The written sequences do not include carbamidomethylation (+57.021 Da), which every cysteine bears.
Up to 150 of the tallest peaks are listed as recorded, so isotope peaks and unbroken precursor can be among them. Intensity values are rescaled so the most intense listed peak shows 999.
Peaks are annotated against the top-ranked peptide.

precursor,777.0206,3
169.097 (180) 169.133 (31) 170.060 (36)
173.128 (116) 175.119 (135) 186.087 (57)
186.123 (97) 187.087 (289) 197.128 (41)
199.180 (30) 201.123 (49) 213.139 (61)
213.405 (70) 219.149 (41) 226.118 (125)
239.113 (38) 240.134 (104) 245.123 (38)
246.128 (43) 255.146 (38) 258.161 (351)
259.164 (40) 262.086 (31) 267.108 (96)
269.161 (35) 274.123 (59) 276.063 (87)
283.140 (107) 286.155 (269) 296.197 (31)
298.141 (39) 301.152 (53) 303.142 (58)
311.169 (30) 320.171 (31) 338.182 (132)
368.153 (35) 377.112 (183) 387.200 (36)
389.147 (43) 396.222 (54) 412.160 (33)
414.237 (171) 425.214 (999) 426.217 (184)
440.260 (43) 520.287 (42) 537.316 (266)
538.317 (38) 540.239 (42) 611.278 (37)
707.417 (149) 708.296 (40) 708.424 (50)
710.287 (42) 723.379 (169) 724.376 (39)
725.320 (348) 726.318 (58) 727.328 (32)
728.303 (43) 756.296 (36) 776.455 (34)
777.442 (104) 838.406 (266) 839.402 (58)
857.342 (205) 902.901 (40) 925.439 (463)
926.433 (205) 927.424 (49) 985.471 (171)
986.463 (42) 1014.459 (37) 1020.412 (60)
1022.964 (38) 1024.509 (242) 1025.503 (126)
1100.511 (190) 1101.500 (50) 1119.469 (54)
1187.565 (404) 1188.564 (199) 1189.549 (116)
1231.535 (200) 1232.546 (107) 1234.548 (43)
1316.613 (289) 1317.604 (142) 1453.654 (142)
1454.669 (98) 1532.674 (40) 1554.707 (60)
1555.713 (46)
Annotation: y3 425.214; y4 540.239; y5 611.278; y6 725.320; y7 838.406; y8 925.439; y9 1024.509; y10 1187.565; y11 1316.613; y12 1453.654; y13 1554.707; b2 286.155; b3 387.200; y2-NH3 245.123; y6-NH3 708.296; a2 258.161; SI-CO internal 173.128; NA internal 186.087; SI internal 201.123; TH internal 239.113; TC internal 262.086; HE internal 267.108; CD internal 276.063; YR internal 320.171; THE internal 368.153; TCD internal 377.112; CDL internal 389.147; VSIN internal 414.237; a2 isotope 259.164; y3 isotope 426.217; y6 isotope 726.318; y6 2nd isotope 727.328; y7 isotope 839.402; y10 isotope 1188.564; y12 isotope 1454.669; y13 isotope 1555.713
Peptide: VWTCDLTHEYVSINADYRS - very strong, 99%
Modified residues: only the fixed ones
Monoisotopic mass: 2328.0481 Da
Error: -3.5 ppm
Matched intensity: 54%
From protein: Arginine biosynthesis bifunctional protein ArgJ (argJ, A0A1I7NS12)

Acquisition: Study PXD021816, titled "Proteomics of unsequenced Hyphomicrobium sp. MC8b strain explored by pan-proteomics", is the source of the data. Sample species: Hyphomicrobium sp. MC8b. Recorded for this sample: strain: MC8b; material: cells; medium: mineral minimal medium; time: exponential phase; genome: PRJEB40967. Enzyme used for proteolysis: trypsin. The mass spectrometer used for acquisition was Q Exactive HF.